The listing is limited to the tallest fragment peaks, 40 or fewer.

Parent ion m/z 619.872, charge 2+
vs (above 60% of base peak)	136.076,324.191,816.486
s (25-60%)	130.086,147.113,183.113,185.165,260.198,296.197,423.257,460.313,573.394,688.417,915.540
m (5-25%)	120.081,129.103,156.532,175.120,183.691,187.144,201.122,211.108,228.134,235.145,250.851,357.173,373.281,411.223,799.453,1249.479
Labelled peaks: 147.113 [y1 +K], 260.198 [y2 +L], 373.281 [y3 +L], 460.313 [y4 +S], 573.394 [y5 +I], 688.417 [y6 +D], 816.486 [y7 +Q], 915.540 [y8 +V], 211.108 [b2 +[-17.0265]-QV], 324.191 [b3 +I], 423.257 [b4 +V], 129.103 [y1-H2O], 130.086 [y1-NH3], 799.453 [y7-NH3], 183.113 [a2], 296.197 [a3], 201.122 [internal IS], 228.134 [internal VQ]
Candidate: [-17.0265]-QVIVQDISLLK - confident, 99%
Modified residues: cyclisation to pyroglutamate on the N-terminus | Elemental formula: C57H99N13O17 | Calculated mass: 1237.7282 Da | Share of listed intensity explained: 74% | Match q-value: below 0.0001 | Protein: Transcription repressor NadR (nadR, P39667) | Neutral mass: 1237.729 Da

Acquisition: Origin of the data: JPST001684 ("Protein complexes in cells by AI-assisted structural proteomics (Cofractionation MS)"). In terms of species, the sample is from Bacillus subtilis subsp. subtilis str. 168. The sample: strain: 168. enzyme=trypsin. Instrument for these spectra: Q Exactive.